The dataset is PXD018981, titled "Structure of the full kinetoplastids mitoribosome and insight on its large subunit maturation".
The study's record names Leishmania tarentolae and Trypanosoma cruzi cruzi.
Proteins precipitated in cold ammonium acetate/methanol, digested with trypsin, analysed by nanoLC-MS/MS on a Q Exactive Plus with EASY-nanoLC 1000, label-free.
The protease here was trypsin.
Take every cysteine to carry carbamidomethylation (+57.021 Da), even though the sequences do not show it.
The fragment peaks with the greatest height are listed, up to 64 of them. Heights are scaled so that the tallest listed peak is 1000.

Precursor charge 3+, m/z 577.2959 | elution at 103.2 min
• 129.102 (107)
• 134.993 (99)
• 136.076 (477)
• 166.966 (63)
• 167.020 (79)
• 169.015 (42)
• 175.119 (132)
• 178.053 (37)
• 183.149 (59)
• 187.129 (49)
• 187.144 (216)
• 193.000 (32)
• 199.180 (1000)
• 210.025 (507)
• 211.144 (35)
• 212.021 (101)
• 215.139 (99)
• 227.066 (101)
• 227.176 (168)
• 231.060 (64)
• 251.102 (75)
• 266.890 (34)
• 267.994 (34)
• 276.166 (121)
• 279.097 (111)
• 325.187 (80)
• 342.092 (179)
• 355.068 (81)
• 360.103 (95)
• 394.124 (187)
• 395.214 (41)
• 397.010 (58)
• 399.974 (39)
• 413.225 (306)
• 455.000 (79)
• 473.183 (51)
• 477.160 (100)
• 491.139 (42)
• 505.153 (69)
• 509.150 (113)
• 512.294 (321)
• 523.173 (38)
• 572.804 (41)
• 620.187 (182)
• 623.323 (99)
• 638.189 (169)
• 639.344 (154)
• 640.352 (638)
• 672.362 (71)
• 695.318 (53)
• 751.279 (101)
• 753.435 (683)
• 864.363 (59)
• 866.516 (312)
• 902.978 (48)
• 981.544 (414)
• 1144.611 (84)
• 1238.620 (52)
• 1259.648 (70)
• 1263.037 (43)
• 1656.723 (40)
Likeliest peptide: LIEDDYDIIQVHTR (99%)
Modifications: none | Molecular formula: C76H120N20O26 | Calculated monoisotopic mass: 1728.8683 Da | Precursor error: -1.4 ppm | Stretches of unproven order: E3-D4
Ion assignments:
| m/z | ion |
|---|---|
| 136.08 | Y immonium |
| 175.12 | y1 |
| 199.18 | a2 |
| 227.18 | b2 |
| 231.06 | int. DD |
| 251.10 | int. DY-CO |
| 276.17 | y2 |
| 279.10 | int. DY |
| 342.09 | int. EDD-H2O |
| 360.10 | int. EDD |
| 394.12 | int. DDY |
| 395.21 | y3-H2O |
| 413.23 | y3 |
| 509.15 | int. DDYD |
| 512.29 | y4 |
| 572.80 | y9++ |
| 623.32 | y5-NH3 |
| 640.35 | y5 |
| 753.44 | y6 |
| 864.36 | b7 |
| 866.52 | y7 |
| 981.54 | y8 |
| 1144.61 | y9 |
| 1259.65 | y10 |